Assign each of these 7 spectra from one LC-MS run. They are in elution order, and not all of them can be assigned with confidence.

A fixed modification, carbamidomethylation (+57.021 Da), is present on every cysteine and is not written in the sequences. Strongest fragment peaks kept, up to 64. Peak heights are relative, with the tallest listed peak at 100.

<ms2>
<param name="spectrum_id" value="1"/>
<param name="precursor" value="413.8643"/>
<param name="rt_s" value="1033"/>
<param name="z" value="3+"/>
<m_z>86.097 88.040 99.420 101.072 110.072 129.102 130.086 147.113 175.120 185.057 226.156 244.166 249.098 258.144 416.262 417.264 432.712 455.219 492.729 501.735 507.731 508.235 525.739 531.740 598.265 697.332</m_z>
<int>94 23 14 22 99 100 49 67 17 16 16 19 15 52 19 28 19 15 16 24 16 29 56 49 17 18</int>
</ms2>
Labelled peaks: none
Suggested sequence: unassigned

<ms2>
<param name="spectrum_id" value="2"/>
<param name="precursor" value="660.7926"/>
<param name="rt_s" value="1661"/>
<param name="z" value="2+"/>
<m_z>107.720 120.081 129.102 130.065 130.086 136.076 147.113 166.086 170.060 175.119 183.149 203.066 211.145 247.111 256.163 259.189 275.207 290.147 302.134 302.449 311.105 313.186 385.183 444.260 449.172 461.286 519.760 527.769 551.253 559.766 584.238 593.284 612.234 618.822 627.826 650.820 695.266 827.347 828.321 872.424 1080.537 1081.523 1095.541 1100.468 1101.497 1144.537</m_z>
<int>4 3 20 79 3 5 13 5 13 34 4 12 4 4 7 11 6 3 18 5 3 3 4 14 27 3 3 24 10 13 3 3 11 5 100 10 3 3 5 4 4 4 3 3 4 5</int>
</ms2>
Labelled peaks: none
Suggested sequence: unidentified

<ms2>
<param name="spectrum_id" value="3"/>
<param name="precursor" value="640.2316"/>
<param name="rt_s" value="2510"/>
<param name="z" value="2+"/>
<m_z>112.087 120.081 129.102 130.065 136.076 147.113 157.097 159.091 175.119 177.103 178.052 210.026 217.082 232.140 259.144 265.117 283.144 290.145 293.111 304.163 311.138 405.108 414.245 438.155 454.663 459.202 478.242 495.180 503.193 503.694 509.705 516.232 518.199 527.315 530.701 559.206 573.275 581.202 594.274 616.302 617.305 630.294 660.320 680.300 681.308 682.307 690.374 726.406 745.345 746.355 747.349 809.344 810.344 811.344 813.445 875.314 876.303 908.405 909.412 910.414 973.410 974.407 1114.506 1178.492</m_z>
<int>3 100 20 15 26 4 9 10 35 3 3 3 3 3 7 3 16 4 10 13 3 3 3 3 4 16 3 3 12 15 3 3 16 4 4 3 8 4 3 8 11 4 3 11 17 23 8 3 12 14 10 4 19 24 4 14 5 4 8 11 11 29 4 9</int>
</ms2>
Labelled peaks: none
Suggested sequence: no peptide assigned

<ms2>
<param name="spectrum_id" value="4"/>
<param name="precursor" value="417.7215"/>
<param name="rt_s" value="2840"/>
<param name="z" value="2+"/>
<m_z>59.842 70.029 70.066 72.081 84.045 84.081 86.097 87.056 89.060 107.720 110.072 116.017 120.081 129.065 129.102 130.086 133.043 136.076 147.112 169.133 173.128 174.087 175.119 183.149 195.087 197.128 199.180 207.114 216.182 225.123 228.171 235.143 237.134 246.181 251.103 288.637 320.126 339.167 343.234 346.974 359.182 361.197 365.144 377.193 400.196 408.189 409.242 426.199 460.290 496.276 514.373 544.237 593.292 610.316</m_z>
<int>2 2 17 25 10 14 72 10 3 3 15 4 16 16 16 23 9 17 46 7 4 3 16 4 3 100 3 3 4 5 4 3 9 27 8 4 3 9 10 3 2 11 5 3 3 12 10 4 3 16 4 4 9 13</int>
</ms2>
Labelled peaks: 147.112 (y1 +K) | 246.181 (y2 +V) | 409.242 (y3 +Y) | 496.276 (y4 +S) | 610.316 (y5 +N) | 225.123 (b2 +[Gln->pyro-Glu]-QI) | 339.167 (b3 +N) | 426.199 (b4 +S) | 129.102 (y1-H2O) | 130.086 (y1-NH3) | 228.171 (y2-H2O) | 593.292 (y5-NH3) | 207.114 (b2-H2O) | 408.189 (b4-H2O) | 84.045 (a1) | 197.128 (a2) | 251.103 (SY internal) | 365.144 (NSY internal) | 72.081 (imm V) | 84.081 (imm K-NH3) | 86.097 (imm L/I) | 87.056 (imm N) | 136.076 (imm Y)
Suggested sequence: [Gln->pyro-Glu]-QINSYVK (0.99)
Residues the ladder does not order: Q1-I2

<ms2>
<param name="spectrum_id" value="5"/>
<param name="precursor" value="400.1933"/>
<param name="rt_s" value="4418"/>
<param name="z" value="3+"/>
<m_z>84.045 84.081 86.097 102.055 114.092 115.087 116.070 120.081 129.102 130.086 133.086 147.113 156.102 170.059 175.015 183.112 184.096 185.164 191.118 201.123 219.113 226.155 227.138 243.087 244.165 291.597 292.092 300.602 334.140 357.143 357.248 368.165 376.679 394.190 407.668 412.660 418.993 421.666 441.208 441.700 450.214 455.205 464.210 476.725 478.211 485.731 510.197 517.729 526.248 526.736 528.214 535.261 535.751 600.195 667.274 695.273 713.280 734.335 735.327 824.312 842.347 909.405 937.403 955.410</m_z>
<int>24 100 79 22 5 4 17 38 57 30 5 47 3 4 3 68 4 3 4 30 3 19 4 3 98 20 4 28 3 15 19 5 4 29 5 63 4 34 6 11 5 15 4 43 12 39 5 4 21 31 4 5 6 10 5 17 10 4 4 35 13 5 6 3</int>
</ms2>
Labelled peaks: none
Suggested sequence: no reliable match

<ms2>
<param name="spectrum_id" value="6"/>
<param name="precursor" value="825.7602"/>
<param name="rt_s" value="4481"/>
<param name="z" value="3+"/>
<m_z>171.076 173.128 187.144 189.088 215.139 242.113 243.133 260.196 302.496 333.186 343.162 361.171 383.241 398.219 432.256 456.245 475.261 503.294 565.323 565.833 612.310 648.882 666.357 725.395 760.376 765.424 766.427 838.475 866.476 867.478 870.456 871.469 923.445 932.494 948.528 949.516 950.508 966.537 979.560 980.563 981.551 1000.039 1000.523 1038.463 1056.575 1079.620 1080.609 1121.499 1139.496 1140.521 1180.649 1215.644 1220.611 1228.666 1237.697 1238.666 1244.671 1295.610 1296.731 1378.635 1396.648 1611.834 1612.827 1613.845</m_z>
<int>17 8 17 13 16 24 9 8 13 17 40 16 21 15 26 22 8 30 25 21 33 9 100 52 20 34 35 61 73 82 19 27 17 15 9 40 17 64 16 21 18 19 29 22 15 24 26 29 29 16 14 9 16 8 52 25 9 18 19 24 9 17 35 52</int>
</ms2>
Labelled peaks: 383.241 (y3 +HVK) | 612.310 (y5 +ND) | 725.395 (y6 +I) | 838.475 (y7 +L) | 966.537 (y8 +Q) | 1079.620 (y9 +I) | 1180.649 (y10 +T) | 1237.697 (y11 +G) | 398.219 (b3 +LFH) | 760.376 (b6 +TNF) | 923.445 (b7 +Y) | 1038.463 (b8 +D) | 1139.496 (b9 +T) | 1295.610 (b11 +VG) | 1396.648 (b12 +T) | 932.494 (b16²⁺) | 948.528 (y8-H2O) | 949.516 (y8-NH3) | 475.261 (y8-NH3²⁺) | 1121.499 (b9-H2O) | 1378.635 (b12-H2O) | 343.162 (IND internal) | 456.245 (LIND internal)
Suggested sequence: LFHTNFYDTVGTIQLINDHVK (0.99)
Residues the ladder does not order: L1-H3, T4-F6, N17-D18, H19-K21

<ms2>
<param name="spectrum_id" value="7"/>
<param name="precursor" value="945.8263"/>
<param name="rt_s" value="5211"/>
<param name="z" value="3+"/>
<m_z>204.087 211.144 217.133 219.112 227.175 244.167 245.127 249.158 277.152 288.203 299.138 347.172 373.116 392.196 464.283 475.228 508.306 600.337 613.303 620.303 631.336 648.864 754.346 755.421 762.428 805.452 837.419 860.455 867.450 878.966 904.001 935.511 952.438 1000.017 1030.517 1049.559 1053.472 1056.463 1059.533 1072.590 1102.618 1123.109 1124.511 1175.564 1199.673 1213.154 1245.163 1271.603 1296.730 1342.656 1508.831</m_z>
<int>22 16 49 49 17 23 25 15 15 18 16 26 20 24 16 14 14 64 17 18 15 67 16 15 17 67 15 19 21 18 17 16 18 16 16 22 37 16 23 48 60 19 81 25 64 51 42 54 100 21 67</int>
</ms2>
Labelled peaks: 508.306 (y4) | 1508.831 (y13) | 878.966 (y15²⁺ +TM[Oxidation]) | 935.511 (y16²⁺ +L) | 1000.017 (y17²⁺ +E) | 1049.559 (y18²⁺ +V) | 1123.109 (y19²⁺ +F) | 1245.163 (y21²⁺ +PF) | 219.112 (b2 +AF) | 347.172 (b3 +Q) | 837.419 (b7) | 1213.154 (y21-CH4SO²⁺)
Suggested sequence: AFQPFFVELTM[Oxidation]PYSVIRGEVFTLK (0.90)
Residues the ladder does not order: A1-F2, P4-F5, T10-M11, P12-V20, F21-K24

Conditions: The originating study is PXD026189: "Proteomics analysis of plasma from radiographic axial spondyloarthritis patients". The sample comes from Homo sapiens. Experimental condition: material: depleted plasma; treatment: adalimumab; clinical group: axial spondyloarthritis, responder. The protease used was trypsin. Instrument used: Q Exactive HF.